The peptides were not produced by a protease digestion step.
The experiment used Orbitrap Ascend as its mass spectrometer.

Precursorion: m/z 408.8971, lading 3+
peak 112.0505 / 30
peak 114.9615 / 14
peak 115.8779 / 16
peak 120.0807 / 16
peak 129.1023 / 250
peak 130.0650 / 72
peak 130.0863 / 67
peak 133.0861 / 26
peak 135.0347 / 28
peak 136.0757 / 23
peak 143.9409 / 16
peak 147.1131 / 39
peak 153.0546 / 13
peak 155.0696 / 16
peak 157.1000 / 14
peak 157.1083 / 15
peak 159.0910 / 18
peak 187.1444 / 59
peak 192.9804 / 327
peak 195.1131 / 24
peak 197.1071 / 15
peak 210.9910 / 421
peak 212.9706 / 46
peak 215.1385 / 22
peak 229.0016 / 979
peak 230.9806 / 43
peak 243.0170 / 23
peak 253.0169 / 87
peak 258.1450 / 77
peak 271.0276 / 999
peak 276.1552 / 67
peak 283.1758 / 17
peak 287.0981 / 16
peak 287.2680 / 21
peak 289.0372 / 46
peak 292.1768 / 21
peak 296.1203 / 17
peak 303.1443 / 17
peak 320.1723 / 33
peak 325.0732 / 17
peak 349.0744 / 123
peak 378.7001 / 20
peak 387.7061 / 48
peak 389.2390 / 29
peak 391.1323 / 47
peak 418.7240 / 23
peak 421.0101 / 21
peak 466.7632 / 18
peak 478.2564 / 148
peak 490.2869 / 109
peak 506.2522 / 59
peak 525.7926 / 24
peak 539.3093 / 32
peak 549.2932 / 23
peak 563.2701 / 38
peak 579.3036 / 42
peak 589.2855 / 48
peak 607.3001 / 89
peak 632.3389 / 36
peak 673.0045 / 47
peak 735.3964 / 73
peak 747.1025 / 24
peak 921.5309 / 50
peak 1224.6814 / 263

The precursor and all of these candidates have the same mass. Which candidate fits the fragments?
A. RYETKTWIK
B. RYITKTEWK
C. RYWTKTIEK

C = RYWTKTIEK.

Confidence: secure
What each peak is:
| m/z | ion |
|---|---|
| 129.1023 | y1-H2O |
| 130.0863 | y1-NH3 |
| 136.0757 | immonium Y |
| 147.1131 | y1 |
| 159.0910 | immonium W |
| 258.1450 | y2-H2O |
| 276.1552 | y2 |
| 292.1768 | a2 |
| 303.1443 | b2-NH3 |
| 320.1723 | b2 |
| 389.2390 | y3 |
| 418.7240 | b6²⁺ |
| 478.2564 | a3 |
| 490.2869 | y4 |
| 506.2522 | b3 |
| 579.3036 | a4 |
| 589.2855 | b4-H2O |
| 607.3001 | b4 |
| 735.3964 | b5 |
| 1224.6814 | precursor |